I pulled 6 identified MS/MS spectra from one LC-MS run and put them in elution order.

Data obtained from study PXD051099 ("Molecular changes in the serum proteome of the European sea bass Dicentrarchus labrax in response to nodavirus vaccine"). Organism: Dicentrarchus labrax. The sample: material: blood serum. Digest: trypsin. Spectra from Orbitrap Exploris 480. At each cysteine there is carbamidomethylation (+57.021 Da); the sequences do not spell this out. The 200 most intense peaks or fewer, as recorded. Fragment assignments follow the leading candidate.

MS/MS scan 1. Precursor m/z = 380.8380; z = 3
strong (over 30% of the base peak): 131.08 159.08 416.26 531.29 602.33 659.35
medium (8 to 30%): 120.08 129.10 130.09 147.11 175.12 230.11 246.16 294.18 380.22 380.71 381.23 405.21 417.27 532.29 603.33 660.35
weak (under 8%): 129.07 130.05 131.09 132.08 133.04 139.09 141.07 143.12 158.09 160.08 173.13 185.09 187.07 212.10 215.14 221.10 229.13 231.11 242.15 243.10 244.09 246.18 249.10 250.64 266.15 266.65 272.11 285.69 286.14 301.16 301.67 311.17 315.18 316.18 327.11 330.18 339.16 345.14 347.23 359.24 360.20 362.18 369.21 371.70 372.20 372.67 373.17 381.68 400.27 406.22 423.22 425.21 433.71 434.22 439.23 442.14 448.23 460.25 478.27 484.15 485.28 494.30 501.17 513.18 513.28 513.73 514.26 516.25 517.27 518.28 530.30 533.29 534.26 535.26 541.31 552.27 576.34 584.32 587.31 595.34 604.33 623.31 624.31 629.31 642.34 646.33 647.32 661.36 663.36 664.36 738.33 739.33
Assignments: {"120.08": "imm(F)", "129.10": "y(1)-H2O", "130.09": "y(1)-NH3", "133.04": "imm(C(cam))", "147.11": "y(1)", "294.18": "y(2)", "405.21": "y(3)-H2O", "406.22": "y(3)-H2O M+1", "423.22": "y(3)", "425.21": "y(7)-NH3++", "433.71": "y(7)++", "501.17": "b(4)-NH3", "513.73": "y(8)++", "534.26": "y(4)-H2O", "535.26": "y(4)-H2O M+1", "552.27": "y(4)", "623.31": "y(5)", "738.33": "y(6)"}
Peptide matches: {"NCKDAEEFK": 0.90}
Modifications: only the fixed ones | Calculated mass: 1139.4917 Da | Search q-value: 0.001
Probable co-eluting peptide: QTDGLAR, charge 2, m/z 380.70; its peaks: y(1) 175.12, b(2) 230.11, y(2) 246.16, b(3) 345.14, y(3) 359.24, y(4) 416.26, y(5) 531.29

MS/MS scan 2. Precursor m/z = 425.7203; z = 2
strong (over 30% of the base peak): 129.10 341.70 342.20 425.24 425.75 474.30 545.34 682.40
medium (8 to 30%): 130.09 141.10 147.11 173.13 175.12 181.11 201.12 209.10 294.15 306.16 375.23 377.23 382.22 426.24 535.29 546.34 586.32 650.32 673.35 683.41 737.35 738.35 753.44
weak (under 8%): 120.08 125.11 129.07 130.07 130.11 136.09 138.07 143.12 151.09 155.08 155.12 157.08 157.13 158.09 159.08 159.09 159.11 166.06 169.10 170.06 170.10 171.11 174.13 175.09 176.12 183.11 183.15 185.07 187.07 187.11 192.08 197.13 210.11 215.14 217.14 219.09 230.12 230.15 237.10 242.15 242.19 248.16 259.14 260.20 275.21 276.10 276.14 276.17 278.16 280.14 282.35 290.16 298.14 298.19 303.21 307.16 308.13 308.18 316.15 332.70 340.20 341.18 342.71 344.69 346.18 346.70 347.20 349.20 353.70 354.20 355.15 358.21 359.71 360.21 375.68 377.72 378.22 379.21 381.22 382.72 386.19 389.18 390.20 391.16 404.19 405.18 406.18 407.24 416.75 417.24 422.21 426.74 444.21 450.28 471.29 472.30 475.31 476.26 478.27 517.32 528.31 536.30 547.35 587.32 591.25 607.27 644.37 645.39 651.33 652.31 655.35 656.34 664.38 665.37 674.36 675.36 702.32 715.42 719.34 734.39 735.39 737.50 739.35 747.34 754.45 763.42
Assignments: {"129.10": "y(1)-H2O", "130.09": "y(1)-NH3", "130.11": "y(1)-H2O M+1", "147.11": "y(1)", "173.13": "a(2)", "174.13": "a(2) M+1", "183.11": "b(2)-H2O", "201.12": "b(2)", "230.15": "y(2)-CH4SO", "294.15": "y(2)", "298.14": "b(3)-H2O", "316.15": "b(3)", "358.21": "y(3)-CH4SO", "404.19": "y(3)-H2O", "405.18": "y(3)-NH3", "406.18": "y(3)-NH3 M+1", "422.21": "y(3)", "471.29": "y(4)-CH4SO", "472.30": "y(4)-CH4SO M+1", "535.29": "y(4)", "536.30": "y(4) M+1", "586.32": "y(5)-CH4SO", "587.32": "y(5)-CH4SO M+1", "650.32": "y(5)", "651.33": "y(5) M+1", "673.35": "y(6)-CH4SO", "674.36": "y(6)-CH4SO M+1", "675.36": "y(6)-CH4SO M+2", "719.34": "y(6)-H2O", "737.35": "y(6)", "738.35": "y(6) M+1", "739.35": "y(6) M+2"}
Peptide matches: {"LSDIQM[+15.9949]K": 0.99}
Modifications: oxidation on M6 | Calculated mass: 849.4266 Da | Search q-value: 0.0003

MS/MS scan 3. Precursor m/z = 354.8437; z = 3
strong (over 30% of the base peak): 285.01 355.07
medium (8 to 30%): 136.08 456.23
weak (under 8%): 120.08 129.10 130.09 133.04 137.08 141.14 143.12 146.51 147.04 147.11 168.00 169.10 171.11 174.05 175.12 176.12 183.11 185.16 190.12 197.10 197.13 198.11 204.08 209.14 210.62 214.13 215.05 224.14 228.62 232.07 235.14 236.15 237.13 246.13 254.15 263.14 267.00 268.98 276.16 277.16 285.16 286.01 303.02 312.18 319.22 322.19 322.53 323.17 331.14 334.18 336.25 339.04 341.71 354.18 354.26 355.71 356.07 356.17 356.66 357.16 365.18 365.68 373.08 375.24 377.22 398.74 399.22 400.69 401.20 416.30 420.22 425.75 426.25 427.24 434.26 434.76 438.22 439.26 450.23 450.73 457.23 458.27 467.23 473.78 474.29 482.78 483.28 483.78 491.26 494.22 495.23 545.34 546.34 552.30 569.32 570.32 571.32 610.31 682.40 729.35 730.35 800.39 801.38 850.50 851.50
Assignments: {"133.04": "imm(C(cam))", "136.08": "imm(Y)", "137.08": "imm(Y) M+1", "175.12": "y(1)", "176.12": "y(1) M+1", "228.62": "y(4)++", "235.14": "a(2)", "236.15": "a(2) M+1", "263.14": "b(2)", "276.16": "y(5)-H2O++", "285.16": "y(5)++", "312.18": "y(2)", "331.14": "int(VAC)", "334.18": "b(3)", "356.66": "y(6)-NH3++", "357.16": "y(6)-NH3++ M+1", "365.18": "y(6)++", "365.68": "y(6)++ M+1", "400.69": "y(7)++", "401.20": "y(7)++ M+1", "438.22": "y(4)-H2O", "450.23": "y(8)++", "456.23": "y(4)", "457.23": "y(4) M+1", "552.30": "y(5)-NH3", "569.32": "y(5)", "570.32": "y(5) M+1", "729.35": "y(6)", "730.35": "y(6) M+1", "800.39": "y(7)"}
Peptide matches: {"YVACLGSHR": 0.99}
Modifications: only the fixed ones | Calculated mass: 1061.5076 Da | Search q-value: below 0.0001 | Protein match: Vitamin K-dependent protein S (pros1, A0A8C4EA58) | Position in protein: 86-94

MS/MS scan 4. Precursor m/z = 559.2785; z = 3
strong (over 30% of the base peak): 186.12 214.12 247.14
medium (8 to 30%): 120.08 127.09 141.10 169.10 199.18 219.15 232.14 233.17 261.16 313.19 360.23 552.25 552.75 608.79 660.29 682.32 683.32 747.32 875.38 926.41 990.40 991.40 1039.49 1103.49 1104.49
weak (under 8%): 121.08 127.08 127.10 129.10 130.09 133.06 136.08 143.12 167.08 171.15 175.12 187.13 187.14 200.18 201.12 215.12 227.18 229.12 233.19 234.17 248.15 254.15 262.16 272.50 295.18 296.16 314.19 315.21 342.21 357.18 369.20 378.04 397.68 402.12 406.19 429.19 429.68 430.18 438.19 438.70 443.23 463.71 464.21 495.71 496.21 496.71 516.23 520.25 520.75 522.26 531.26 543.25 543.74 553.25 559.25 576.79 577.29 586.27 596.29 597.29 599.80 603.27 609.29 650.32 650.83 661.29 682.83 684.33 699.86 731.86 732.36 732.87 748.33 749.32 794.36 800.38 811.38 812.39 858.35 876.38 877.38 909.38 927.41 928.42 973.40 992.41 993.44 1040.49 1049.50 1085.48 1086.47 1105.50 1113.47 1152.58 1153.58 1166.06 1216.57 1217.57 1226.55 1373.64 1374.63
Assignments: {"120.08": "imm(F)", "121.08": "imm(F) M+1", "175.12": "y(1)", "186.12": "a(2)", "187.13": "a(2) M+1", "199.18": "int(II-CO)", "200.18": "int(II-CO) M+1", "201.12": "int(ID-CO)", "214.12": "b(2)", "215.12": "b(2) M+1", "219.15": "int(VF-CO)", "227.18": "int(II)", "229.12": "int(ID)", "232.14": "y(2)", "233.17": "int(FI-CO)", "234.17": "int(FI-CO) M+1", "247.14": "int(VF)", "248.15": "int(VF) M+1", "261.16": "int(FI)", "262.16": "int(FI) M+1", "295.18": "b(3)-H2O", "296.16": "b(3)-NH3", "313.19": "b(3)", "314.19": "b(3) M+1", "357.18": "int(IDQ)", "360.23": "int(VFI)", "369.20": "y(3)", "406.19": "y(8)-CH4SO++", "429.19": "y(8)-H2O++", "429.68": "y(8)-NH3++", "430.18": "y(8)-NH3++ M+1", "438.19": "y(8)++", "438.70": "y(8)++ M+1", "443.23": "b(4)-NH3", "463.71": "y(9)-CH4SO++", "495.71": "y(9)++", "496.21": "y(9)++ M+1", "516.23": "y(4)", "520.25": "y(10)-CH4SO++", "520.75": "y(10)-CH4SO++ M+1", "543.25": "y(10)-H2O++", "543.74": "y(10)-NH3++", "552.25": "y(10)++", "552.75": "y(10)++ M+1", "553.25": "y(10)++ M+2", "576.79": "y(11)-CH4SO++", "596.29": "y(6)-CH4SO", "597.29": "y(6)-CH4SO M+1", "603.27": "y(5)", "608.79": "y(11)++", "609.29": "y(11)++ M+1", "650.32": "y(12)-CH4SO++", "650.83": "y(12)-CH4SO++ M+1", "660.29": "y(6)", "661.29": "y(6) M+1", "682.32": "y(12)++", "683.32": "y(7)-CH4SO", "684.33": "y(7)-CH4SO M+1", "699.86": "y(13)-CH4SO++", "731.86": "y(13)++", "732.36": "y(13)++ M+1", "732.87": "y(13)++ M+2", "747.32": "y(7)", "748.33": "y(7) M+1", "811.38": "y(8)-CH4SO", "812.39": "y(8)-CH4SO M+1", "858.35": "y(8)-NH3", "875.38": "y(8)", "876.38": "y(8) M+1", "877.38": "y(8) M+2", "926.41": "y(9)-CH4SO", "927.41": "y(9)-CH4SO M+1", "990.40": "y(9)", "991.40": "y(9) M+1", "1039.49": "y(10)-CH4SO", "1040.49": "y(10)-CH4SO M+1", "1085.48": "y(10)-H2O", "1086.47": "y(10)-NH3", "1103.49": "y(10)", "1104.49": "y(10) M+1", "1105.50": "y(10) M+2", "1216.57": "y(11)", "1217.57": "y(11) M+1"}
Peptide matches: {"NVVFIIDQSGSM[+15.9949]HGR": 0.99}
Modifications: oxidation on M12 | Calculated mass: 1674.8148 Da | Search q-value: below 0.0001 | Protein match: Inter-alpha-trypsin inhibitor heavy chain 3b, tandem duplicate 1 (LOC127372346, A0A8P4KPX1) | Position in protein: 268-282

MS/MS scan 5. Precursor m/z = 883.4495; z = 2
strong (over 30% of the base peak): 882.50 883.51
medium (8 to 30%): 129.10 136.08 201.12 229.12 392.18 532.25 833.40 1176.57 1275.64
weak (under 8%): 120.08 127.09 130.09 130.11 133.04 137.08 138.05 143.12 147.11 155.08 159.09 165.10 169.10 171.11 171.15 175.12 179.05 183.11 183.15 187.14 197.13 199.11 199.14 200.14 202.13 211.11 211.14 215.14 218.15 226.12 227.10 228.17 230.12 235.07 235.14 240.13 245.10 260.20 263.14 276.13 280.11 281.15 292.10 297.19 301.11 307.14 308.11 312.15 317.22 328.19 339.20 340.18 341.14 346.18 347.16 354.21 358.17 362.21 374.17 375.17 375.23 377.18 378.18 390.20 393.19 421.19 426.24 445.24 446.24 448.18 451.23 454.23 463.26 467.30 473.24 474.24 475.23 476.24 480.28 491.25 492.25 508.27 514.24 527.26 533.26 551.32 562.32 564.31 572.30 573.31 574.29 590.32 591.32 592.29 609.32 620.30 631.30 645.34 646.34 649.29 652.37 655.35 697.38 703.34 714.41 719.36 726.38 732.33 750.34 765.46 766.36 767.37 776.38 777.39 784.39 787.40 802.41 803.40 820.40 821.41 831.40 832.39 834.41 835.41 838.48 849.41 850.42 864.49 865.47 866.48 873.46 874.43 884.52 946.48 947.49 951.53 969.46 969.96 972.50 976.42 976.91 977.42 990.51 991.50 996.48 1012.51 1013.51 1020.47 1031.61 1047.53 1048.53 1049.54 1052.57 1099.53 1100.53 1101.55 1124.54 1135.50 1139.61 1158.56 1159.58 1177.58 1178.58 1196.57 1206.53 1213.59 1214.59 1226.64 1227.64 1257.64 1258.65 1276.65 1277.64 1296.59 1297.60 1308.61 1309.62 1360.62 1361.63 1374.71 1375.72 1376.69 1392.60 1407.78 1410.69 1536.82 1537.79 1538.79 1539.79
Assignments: {"127.09": "int(GP-CO)", "133.04": "imm(C(cam))", "136.08": "imm(Y)", "137.08": "imm(Y) M+1", "143.12": "int(LG-CO)", "155.08": "int(GP)", "169.10": "int(PA)", "171.11": "int(LG)", "171.15": "int(VV-CO)", "179.05": "y(1)", "187.14": "int(TL-CO)", "197.13": "int(TL-H2O)", "199.14": "int(VV)", "200.14": "int(AK)", "201.12": "a(2)", "202.13": "a(2) M+1", "211.11": "b(2)-H2O", "215.14": "int(TL)", "226.12": "int(GPA)", "229.12": "b(2)", "230.12": "b(2) M+1", "235.14": "int(VY-CO)", "263.14": "int(VY)", "297.19": "int(PAK)", "307.14": "y(2)", "328.19": "int(VVE)", "339.20": "int(IGPA)", "354.21": "int(GPAK)", "362.21": "int(VYV)", "374.17": "b(3)-H2O", "378.18": "y(3)", "392.18": "b(3)", "463.26": "a(4)", "473.24": "b(4)-H2O", "474.24": "b(4)-H2O M+1", "475.23": "y(4)", "476.24": "y(4) M+1", "491.25": "b(4)", "492.25": "b(4) M+1", "532.25": "y(5)", "533.26": "y(5) M+1", "562.32": "a(5)", "572.30": "b(5)-H2O", "573.31": "b(5)-H2O M+1", "590.32": "b(5)", "591.32": "b(5) M+1", "645.34": "y(6)", "646.34": "y(6) M+1", "719.36": "b(6)", "776.38": "y(7)", "777.39": "y(7) M+1", "833.40": "y(8)", "834.41": "y(8) M+1", "835.41": "y(8) M+2", "946.48": "y(9)", "947.49": "y(9) M+1", "972.50": "b(9)-H2O", "990.51": "b(9)", "1047.53": "y(10)", "1048.53": "y(10) M+1", "1049.54": "y(10) M+2", "1158.56": "y(11)-H2O", "1176.57": "y(11)", "1177.58": "y(11) M+1", "1178.58": "y(11) M+2", "1257.64": "y(12)-H2O", "1258.65": "y(12)-H2O M+1", "1275.64": "y(12)", "1276.65": "y(12) M+1", "1277.64": "y(12) M+2", "1374.71": "y(13)", "1375.72": "y(13) M+1"}
Peptide matches: {"EVYVVETLGMIGPAKC": 0.99}
Modifications: only the fixed ones | Calculated mass: 1764.8790 Da | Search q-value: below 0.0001 | Protein match: Integrin beta (LOC127368572, A0A8P4G446) | Position in protein: 740-755
Probable co-eluting peptide: KNDGSFTVFQGDQSSTWLTAYVAK, charge 3, m/z 884.10; its peaks: y(1) 147.11, y(2) 218.15, y(3) 317.22, b(3) 358.17, y(4) 480.28, y(5) 551.32, b(6) 649.29, y(6) 652.37, b(7) 750.34, b(8) 849.41, y(8) 951.53, b(9) 996.48, y(9) 1052.57, b(10) 1124.54, y(10) 1139.61, y(11) 1226.64

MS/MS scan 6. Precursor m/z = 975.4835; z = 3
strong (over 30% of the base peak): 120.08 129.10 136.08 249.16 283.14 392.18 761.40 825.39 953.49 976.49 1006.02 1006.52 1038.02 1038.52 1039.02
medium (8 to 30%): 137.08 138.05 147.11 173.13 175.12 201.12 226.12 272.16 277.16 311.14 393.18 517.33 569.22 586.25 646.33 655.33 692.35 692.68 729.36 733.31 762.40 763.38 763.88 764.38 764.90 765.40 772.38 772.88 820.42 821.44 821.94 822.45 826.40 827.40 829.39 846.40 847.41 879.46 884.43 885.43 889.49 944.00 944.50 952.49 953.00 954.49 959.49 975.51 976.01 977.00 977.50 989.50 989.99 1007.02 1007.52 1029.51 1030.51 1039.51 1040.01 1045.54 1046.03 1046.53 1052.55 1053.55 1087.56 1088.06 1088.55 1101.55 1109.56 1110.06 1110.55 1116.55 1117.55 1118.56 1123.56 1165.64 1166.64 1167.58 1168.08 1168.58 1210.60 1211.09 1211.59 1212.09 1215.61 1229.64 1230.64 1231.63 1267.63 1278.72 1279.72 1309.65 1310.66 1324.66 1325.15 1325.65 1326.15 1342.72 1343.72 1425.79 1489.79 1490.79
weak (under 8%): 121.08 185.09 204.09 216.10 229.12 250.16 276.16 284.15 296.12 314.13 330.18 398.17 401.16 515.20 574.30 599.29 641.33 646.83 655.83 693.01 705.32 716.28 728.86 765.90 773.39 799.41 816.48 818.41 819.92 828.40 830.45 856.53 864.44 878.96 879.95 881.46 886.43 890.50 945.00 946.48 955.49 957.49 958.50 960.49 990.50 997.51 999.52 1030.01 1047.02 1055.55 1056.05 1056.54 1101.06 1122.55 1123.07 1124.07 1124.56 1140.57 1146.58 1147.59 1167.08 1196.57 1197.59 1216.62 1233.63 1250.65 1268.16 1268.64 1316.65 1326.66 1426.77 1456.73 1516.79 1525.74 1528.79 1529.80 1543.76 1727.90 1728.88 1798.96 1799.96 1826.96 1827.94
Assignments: {"120.08": "imm(F)", "121.08": "imm(F) M+1", "129.10": "y(1)-H2O", "136.08": "imm(Y)", "137.08": "imm(Y) M+1", "147.11": "y(1)", "226.12": "int(PAG)", "249.16": "a(2)", "250.16": "a(2) M+1", "276.16": "y(2)", "277.16": "b(2)", "392.18": "b(3)", "393.18": "b(3) M+1", "517.33": "y(4)", "574.30": "b(5)-H2O", "764.90": "y(14)++", "765.40": "y(14)++ M+1", "765.90": "y(14)++ M+2", "816.48": "y(7)", "821.44": "y(15)++", "821.94": "y(15)++ M+1", "822.45": "y(15)++ M+2", "878.96": "y(16)++", "879.46": "y(16)++ M+1", "879.95": "y(16)++ M+2", "944.00": "y(17)-NH3++", "944.50": "y(17)-NH3++ M+1", "945.00": "y(17)-NH3++ M+2", "952.49": "y(17)++", "953.00": "y(17)++ M+1", "953.49": "y(17)++ M+2", "1029.51": "y(9)-NH3", "1030.51": "y(9)-NH3 M+1", "1045.54": "y(18)++", "1101.06": "y(19)-NH3++", "1101.55": "y(19)-NH3++ M+1", "1109.56": "y(19)++", "1110.06": "y(19)++ M+1", "1110.55": "y(19)++ M+2", "1167.08": "y(20)++", "1167.58": "y(20)++ M+1", "1168.08": "y(20)++ M+2", "1168.58": "y(20)++ M+3", "1210.60": "y(21)++", "1211.09": "y(21)++ M+1", "1211.59": "y(21)++ M+2", "1212.09": "y(21)++ M+3", "1316.65": "b(23)-NH3++", "1324.66": "y(23)++", "1325.15": "b(23)++", "1325.65": "b(23)++ M+1", "1326.15": "b(23)++ M+2", "1326.66": "b(23)++ M+3", "1342.72": "y(12)-H2O", "1343.72": "y(12)-H2O M+1", "1528.79": "y(14)", "1529.80": "y(14) M+1"}
Peptide matches: {"YLDLSDQWFDLPAGTRDDALDKIEK": 0.99}
Modifications: none | Calculated mass: 2923.4240 Da | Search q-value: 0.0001 | Protein match: Complement C4B (Chido/Rodgers blood group) (LOC127366977, A0A8C4ES51) | Position in protein: 1012-1036